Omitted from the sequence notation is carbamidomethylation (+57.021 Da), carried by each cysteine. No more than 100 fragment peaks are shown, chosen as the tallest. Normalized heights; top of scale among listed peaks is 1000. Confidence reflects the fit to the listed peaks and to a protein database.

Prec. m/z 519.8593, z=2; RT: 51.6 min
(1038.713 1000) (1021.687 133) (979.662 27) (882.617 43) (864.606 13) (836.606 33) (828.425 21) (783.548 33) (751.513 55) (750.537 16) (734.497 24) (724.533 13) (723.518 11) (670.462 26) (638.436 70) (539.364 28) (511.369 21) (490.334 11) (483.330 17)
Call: RVLGLVLLR
Estimated probability: 0.99
Other possibilities: -
Mods: none | Calculated mass: 1037.7073 Da | Precursor mass error: -3.2 ppm | Matched intensity: 86% | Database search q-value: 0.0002
Annotated peaks: y4-17 = 483.330, a5 = 511.369, b5 = 539.364, b6 = 638.436, y6 = 670.462, b7-17 = 734.497, b7 = 751.513, y7 = 783.548, a8 = 836.606, b8 = 864.606, y8 = 882.617, p = 1038.713

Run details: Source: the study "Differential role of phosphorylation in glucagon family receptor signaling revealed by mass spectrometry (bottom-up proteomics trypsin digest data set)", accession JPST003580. Biological source: Homo sapiens. Protein digestion was performed with trypsin.